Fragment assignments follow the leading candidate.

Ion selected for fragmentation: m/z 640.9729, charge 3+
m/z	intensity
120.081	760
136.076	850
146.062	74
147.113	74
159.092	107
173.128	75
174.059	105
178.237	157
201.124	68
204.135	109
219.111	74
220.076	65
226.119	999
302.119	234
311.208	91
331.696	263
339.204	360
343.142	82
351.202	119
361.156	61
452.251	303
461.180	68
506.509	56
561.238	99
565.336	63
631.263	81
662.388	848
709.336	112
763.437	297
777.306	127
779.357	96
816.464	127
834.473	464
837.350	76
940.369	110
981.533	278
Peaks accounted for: 136.076 imm. Y; 662.388 y(6); 120.081 imm. F; 834.473 y(8); 452.251 y(4); 763.437 y(7); 981.533 y(9); 331.696 y(6)^2; 816.464 y(8)-H2O; 777.306 b(7); 351.202 y(3); 940.369 b(8); 204.135 y(2); 561.238 b(5); 343.142 b(3)-H2O; 173.128 int SL-CO; 147.113 y(1); 201.124 int SL; 220.076 a(2); 565.336 y(5); 361.156 b(3)
Plausible peptides:
1. C[Carbamidomethyl]SLAESEYFATPITFGK [very high]
Molecular formula: C87H129N19O28S; Precursor error: -0.3 ppm; Intensity explained: 66%; Bonds covered: 12 of 16; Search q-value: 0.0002; Source protein: Malate dehydrogenase (LOC113495992, A0A7E5VRR1); Residues: 286-302; Taxon: Trichoplusia ni; Neutral mass: 1919.897 Da; Order taken from the database: C1-L3, A4-E5, S6-E7

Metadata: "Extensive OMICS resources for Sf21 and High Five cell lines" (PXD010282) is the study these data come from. The study's record names Spodoptera frugiperda and Trichoplusia ni. Sample details: strain: High Five; material: cells; extract: tryptic peptides, high pH reversed-phase prefractionated; method: MaxQuant Andromeda peak list, HCD FTMS. Proteins were digested with trypsin. Where isotope peaks gave a fragment's charge, it was converted to its singly charged m/z.